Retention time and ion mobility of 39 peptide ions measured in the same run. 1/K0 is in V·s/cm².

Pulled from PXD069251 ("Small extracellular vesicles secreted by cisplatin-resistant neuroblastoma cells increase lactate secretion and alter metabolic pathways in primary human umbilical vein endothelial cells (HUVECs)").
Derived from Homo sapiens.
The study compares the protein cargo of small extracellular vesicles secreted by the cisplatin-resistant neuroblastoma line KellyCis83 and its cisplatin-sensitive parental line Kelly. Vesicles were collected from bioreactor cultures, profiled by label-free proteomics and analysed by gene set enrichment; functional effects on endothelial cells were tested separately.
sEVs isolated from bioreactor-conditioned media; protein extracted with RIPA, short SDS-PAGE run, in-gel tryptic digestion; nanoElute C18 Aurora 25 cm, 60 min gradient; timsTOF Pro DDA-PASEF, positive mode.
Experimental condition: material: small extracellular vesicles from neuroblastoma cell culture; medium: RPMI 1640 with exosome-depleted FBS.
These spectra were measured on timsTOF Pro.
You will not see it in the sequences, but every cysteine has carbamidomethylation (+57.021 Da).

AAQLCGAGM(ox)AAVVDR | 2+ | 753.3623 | 19.5 min | 1.026
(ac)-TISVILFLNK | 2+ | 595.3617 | 54.8 min | 0.941
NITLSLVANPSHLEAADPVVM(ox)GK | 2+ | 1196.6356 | 40.6 min | 1.352
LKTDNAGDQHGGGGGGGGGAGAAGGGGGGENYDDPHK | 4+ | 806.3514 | 9.5 min | 1.099
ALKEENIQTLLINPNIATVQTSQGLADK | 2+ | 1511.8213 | 43.7 min | 1.401
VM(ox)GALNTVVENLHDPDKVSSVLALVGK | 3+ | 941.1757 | 48.7 min | 1.066
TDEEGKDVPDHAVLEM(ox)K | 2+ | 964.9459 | 15.5 min | 1.119
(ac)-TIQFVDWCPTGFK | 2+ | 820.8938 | 50.4 min | 1.052
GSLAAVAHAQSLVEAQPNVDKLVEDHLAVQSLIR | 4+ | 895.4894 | 46.4 min | 1.109
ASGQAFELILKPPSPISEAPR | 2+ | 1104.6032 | 42.6 min | 1.302
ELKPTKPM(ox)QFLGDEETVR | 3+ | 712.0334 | 22.9 min | 0.918
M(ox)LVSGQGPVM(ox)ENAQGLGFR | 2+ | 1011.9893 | 31.3 min | 1.162
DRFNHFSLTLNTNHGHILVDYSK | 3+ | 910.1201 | 31.7 min | 1.003
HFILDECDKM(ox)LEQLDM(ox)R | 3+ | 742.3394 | 31.8 min | 0.919
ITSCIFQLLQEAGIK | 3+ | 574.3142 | 56.5 min | 0.817
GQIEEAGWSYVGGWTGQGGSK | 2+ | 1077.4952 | 39.3 min | 1.186
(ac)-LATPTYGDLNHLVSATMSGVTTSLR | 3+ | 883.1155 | 56.3 min | 1.129
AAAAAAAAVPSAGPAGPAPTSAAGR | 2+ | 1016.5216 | 22.3 min | 1.204
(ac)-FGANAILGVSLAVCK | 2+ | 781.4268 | 54.7 min | 1.125
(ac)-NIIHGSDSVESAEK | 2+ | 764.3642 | 18.3 min | 1.015
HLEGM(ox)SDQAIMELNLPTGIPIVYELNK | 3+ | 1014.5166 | 54.1 min | 1.040
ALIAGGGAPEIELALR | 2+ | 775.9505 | 43.9 min | 1.123
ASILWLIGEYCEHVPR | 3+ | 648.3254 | 50.2 min | 0.898
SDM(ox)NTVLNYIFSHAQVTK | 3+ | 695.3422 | 46.0 min | 0.933
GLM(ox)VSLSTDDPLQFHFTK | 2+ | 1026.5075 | 44.0 min | 1.251
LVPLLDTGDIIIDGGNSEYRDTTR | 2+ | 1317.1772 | 46.2 min | 1.372
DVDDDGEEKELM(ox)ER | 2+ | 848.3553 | 16.2 min | 1.049
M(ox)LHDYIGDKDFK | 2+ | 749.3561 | 18.4 min | 1.048
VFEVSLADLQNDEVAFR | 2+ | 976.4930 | 49.4 min | 1.158
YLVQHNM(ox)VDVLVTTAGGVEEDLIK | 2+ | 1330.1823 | 47.5 min | 1.382
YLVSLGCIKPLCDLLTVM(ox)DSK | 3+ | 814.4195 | 52.4 min | 0.968
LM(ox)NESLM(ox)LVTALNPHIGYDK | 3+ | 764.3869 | 41.2 min | 1.039
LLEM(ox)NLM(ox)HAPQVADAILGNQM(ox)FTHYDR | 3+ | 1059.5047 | 40.9 min | 1.221
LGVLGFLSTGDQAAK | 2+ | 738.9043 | 44.7 min | 1.044
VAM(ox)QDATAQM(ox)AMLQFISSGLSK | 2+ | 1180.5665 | 52.0 min | 1.282
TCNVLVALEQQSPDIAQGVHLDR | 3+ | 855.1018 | 44.6 min | 1.091
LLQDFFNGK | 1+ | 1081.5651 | 35.9 min | 0.904
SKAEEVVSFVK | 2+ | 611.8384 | 21.4 min | 0.929
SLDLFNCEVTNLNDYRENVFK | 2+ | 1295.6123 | 48.2 min | 1.330